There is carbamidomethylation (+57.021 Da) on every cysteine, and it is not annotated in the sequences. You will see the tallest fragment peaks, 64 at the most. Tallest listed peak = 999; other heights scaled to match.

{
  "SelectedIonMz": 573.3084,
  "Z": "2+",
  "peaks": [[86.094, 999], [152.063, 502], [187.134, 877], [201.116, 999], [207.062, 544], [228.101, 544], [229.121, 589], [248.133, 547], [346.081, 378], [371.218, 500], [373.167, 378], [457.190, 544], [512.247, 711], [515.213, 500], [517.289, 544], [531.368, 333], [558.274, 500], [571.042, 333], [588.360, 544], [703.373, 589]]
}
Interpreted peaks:
517.29  y(4)
703.37  y(6) +DA
229.12  b(2) +VE
558.27  b(5) +TLD
86.09  imm(L/I)
Match: VETLDAEQIK
Certainty: 90%
Lower-ranked matches: none close
Modified residues: none
Elemental formula: C49H84N12O19
Theoretical neutral mass: 1144.5976 Da
Error: +4.1 ppm
Bond coverage: 4 of 9
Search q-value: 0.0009
From protein: ATP-dependent zinc metalloprotease FtsH (ftsH, P37476)
Residues: 589-598
Protein's organism: Bacillus subtilis
Residues whose order the peaks leave open: V1-E2, T3-L4, E7-K10

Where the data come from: Species of origin: Bacillus subtilis. Proteolytic enzyme: trypsin. Note that the instrument was TripleTOF 5600.